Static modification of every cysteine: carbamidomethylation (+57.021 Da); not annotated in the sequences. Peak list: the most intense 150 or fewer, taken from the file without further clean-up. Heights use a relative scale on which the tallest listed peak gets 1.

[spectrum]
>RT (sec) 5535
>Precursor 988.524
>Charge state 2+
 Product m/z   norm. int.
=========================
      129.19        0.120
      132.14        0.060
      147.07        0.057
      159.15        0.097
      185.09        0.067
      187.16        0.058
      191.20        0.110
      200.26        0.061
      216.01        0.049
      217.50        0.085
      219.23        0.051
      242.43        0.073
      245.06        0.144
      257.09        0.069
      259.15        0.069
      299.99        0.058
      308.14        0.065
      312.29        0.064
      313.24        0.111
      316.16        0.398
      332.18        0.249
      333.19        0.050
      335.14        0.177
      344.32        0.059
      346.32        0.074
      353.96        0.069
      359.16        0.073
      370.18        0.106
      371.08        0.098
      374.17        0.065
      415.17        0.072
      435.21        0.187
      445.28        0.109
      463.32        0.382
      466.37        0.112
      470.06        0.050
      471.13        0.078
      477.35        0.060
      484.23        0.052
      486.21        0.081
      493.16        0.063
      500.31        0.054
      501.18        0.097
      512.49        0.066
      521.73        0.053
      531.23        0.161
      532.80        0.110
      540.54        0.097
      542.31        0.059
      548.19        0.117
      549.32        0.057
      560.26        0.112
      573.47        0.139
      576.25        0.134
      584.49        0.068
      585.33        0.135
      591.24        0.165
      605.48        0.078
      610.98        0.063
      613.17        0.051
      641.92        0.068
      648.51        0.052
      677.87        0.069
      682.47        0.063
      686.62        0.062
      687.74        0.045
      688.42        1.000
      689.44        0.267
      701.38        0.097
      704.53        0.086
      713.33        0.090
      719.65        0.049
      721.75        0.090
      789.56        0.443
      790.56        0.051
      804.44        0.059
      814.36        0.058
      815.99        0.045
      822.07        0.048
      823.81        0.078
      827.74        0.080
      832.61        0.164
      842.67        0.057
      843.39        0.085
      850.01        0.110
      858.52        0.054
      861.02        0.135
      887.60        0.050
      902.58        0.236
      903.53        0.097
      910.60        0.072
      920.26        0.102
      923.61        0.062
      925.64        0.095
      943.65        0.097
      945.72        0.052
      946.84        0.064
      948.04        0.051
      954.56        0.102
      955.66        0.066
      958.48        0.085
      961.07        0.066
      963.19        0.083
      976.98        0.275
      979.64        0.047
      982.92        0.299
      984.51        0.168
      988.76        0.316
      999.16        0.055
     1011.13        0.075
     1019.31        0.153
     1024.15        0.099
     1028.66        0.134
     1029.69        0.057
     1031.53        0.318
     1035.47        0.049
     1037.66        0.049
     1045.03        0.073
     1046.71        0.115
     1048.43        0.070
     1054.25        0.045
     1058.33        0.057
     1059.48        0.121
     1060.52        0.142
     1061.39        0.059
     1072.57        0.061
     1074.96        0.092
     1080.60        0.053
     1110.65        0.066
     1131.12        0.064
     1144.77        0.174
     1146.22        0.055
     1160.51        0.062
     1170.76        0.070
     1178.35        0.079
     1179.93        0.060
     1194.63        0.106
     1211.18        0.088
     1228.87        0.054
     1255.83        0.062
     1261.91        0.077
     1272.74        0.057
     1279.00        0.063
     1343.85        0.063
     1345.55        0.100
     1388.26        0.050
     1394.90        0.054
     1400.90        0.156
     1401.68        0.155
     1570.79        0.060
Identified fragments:
  147.07 y1 +K
  335.14 y3 +GM
  591.24 y6 +GAQ
  688.42 y7 +P
  789.56 y8 +T
  902.58 y9 +L
  1031.53 y10 +E
  1144.77 y11 +L
  1272.74 y12 +Q
  1343.85 y13 +A
  1400.90 y14 +G
  245.06 b2 +ML
  316.16 b3 +A
  576.25 b5 +FL
  704.53 b7 +GA
  832.61 b8 +Q
  945.72 b9 +L
  129.19 y1-H2O
  814.36 b8-H2O
  1170.76 b11-NH3
  435.21 a4
  605.48 a6
  804.44 a8
  445.28 b4-H2O or y4-H2O
  463.32 y4 or b4
  689.44 y7 13C
  790.56 y8 13C
  903.53 y9 13C
Sequences that fit:
1. MLAFLGAQLELTPGAQGMK	0.99
Modified residues: none | Formula: C88H146N22O25S2 | Calculated mass: 1975.0271 Da | Matched intensity: 34% | Cleavages seen: 13 of 18 | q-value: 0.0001 | Order not fixed by the main ion series: M1-L2, F4-L5, G14-Q16, G17-M18

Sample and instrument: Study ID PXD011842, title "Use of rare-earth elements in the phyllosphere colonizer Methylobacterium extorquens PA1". The specimen is from Methylorubrum extorquens PA1. Sample conditions: strain: PA1; material: bacterial cells; setting: in planta (Arabidopsis thaliana phyllosphere). The proteins underwent trypsin digestion. Acquisition details: instrument Orbitrap Fusion, fragmentation HCD. Fragments were measured at unit resolution, so match them within 0.5 m/z.